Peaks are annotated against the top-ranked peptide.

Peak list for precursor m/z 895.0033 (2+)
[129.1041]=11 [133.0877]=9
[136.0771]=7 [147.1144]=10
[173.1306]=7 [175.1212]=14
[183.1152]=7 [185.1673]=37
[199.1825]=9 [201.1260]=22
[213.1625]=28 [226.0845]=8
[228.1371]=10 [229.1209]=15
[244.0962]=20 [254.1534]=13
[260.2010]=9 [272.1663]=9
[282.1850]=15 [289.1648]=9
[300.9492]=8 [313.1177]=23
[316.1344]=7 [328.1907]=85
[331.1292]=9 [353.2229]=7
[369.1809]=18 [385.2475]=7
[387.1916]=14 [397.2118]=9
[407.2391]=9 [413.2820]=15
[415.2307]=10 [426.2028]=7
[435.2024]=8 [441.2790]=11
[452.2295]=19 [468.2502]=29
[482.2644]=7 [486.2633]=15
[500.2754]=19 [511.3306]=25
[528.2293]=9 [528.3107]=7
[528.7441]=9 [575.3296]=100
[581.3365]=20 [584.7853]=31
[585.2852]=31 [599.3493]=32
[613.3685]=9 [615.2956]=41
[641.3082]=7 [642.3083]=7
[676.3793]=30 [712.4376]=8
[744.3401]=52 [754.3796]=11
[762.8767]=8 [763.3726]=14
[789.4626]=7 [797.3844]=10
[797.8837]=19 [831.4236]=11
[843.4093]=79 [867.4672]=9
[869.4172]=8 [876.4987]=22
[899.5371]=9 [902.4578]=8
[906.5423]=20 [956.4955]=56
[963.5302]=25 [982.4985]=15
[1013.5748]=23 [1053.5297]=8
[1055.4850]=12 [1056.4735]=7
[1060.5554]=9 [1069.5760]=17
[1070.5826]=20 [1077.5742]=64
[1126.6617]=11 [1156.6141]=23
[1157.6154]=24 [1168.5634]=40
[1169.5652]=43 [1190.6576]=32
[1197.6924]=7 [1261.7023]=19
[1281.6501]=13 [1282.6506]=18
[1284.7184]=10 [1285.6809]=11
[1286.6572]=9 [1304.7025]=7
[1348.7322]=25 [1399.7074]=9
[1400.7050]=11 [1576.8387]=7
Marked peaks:
147.1144 y1
260.2010 y2
407.2391 y3
575.3296 y5
676.3793 y6
789.4626 y7
876.4987 y8
963.5302 y9
482.2644 y9²⁺
1077.5742 y10
1190.6576 y11
1261.7023 y12
1348.7322 y13
1576.8387 y15
213.1625 b2
328.1907 b3
441.2790 b4
528.3107 b5
599.3493 b6
712.4376 b7
129.1041 y1-H2O
511.3306 y5-CH4SO
899.5371 y9-CH4SO
1013.5748 y10-CH4SO
1060.5554 y10-NH3
1126.6617 y11-CH4SO
1197.6924 y12-CH4SO
581.3365 b6-H2O
185.1673 a2
413.2820 a4
254.1534 internal-LSA-H2O
272.1663 internal-LSA
316.1344 internal-PAM(ox)
385.2475 internal-LSAI
387.1916 internal-DLSA
Candidate: IVDLSAINSSLTPAM(ox)IK - firm, 99%
Monoisotopic mass: 1787.9703 Da
Share of listed intensity explained: 41%
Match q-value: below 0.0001
Source protein: Arginine--tRNA ligase (argS, A0A9Q3T0F8)
Neutral mass: 1787.992 Da
Order taken from the database: I1-V2, P13-A14

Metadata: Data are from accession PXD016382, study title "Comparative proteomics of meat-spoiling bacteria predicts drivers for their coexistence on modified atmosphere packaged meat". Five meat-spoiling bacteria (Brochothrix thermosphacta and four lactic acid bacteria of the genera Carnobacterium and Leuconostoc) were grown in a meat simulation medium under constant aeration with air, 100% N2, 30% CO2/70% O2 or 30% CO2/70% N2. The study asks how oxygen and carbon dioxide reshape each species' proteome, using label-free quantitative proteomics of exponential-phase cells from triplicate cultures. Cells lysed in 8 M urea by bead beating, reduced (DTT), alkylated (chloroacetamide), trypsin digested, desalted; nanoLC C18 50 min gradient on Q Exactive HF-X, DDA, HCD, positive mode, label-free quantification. Sample details: material: bacterial cells; medium: meat simulation medium; time: exponential growth phase. The proteins underwent trypsin digestion. MS instrument: Q Exactive HF-X | fragmentation: HCD.